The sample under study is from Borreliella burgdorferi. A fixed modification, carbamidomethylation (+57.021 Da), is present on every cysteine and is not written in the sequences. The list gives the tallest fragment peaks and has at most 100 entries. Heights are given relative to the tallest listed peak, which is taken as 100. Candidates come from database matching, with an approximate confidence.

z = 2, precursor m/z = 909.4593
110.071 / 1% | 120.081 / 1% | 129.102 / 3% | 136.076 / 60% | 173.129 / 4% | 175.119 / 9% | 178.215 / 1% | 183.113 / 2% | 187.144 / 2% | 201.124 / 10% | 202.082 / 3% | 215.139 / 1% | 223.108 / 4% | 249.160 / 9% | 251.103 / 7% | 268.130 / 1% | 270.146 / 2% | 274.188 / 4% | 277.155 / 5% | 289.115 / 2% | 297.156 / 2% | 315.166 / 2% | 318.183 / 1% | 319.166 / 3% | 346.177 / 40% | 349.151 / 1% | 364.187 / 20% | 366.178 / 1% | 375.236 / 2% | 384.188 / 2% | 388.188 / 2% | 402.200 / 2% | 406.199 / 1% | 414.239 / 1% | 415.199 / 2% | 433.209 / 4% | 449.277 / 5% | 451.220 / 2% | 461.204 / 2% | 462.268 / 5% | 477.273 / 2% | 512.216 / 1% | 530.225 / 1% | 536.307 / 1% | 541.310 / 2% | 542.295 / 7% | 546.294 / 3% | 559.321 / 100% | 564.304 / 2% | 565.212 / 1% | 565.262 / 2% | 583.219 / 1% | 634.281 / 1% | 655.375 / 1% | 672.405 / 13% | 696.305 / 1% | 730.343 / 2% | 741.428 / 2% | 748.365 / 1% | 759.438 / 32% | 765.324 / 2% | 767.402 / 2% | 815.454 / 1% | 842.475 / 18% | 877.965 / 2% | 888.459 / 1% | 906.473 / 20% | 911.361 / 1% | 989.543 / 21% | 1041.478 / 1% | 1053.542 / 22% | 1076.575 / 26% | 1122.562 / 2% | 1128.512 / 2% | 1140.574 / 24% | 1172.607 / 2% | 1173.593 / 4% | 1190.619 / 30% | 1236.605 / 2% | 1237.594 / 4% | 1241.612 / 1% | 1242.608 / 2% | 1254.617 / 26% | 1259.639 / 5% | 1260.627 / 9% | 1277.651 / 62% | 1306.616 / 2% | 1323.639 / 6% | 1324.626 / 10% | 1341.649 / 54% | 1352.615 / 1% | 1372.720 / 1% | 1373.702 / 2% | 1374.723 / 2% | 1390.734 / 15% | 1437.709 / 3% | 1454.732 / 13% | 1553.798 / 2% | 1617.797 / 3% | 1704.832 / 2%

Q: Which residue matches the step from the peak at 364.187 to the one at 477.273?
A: Peak-to-peak difference 113.086; matches leucine or isoleucine (L/I), residue mass 113.084.

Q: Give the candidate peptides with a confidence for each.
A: LSYLSNSFM(+15.99)SLPSTVR
How sure: almost certain

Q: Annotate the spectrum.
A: 120.08 -> imm. F; 136.08 -> imm. Y; 173.13 -> a_2; 175.12 -> y_1; 183.11 -> b_2-H2O; 201.12 -> b_2; 202.08 -> internal-SN; 223.11 -> internal-SY-CO; 249.16 -> internal-YL-CO; 251.10 -> internal-SY; 274.19 -> y_2; 277.16 -> internal-YL; 289.12 -> internal-SNS; 297.16 -> internal-LSN-H2O; 315.17 -> internal-LSN; 346.18 -> b_3-H2O; 349.15 -> internal-NSF; 364.19 -> b_3; 375.24 -> y_3; 402.20 -> internal-LSNS; 449.28 -> a_4; 451.22 -> internal-SYLS; 462.27 -> y_4; 477.27 -> b_4; 536.31 -> a_5; 541.31 -> y_5-H2O; 542.30 -> y_5-NH3; 546.29 -> b_5-H2O; 559.32 -> y_5; 564.30 -> b_5; 655.38 -> y_6-NH3; 672.41 -> y_6; 741.43 -> y_7-H2O; 759.44 -> y_7; 842.48 -> y_8-CH4SO; 888.46 -> y_8-H2O; 906.47 -> y_8; 989.54 -> y_9-CH4SO; 1041.48 -> b_9-H2O; 1053.54 -> y_9; 1076.58 -> y_10-CH4SO; 1122.56 -> y_10-H2O; 1128.51 -> b_10-H2O; 1140.57 -> y_10; 1190.62 -> y_11-CH4SO; 1236.61 -> y_11-H2O; 1237.59 -> y_11-NH3; 1254.62 -> y_11; 1277.65 -> y_12-CH4SO; 1323.64 -> y_12-H2O; 1324.63 -> y_12-NH3; 1341.65 -> y_12; 1390.73 -> y_13-CH4SO; 1437.71 -> y_13-NH3; 1454.73 -> y_13; 1553.80 -> y_14-CH4SO; 1617.80 -> y_14; 1704.83 -> y_15

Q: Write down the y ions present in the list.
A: y1, y2, y3, y4, y5, y6, y7, y8, y9, y10, y11, y12, y13, y14 and y15.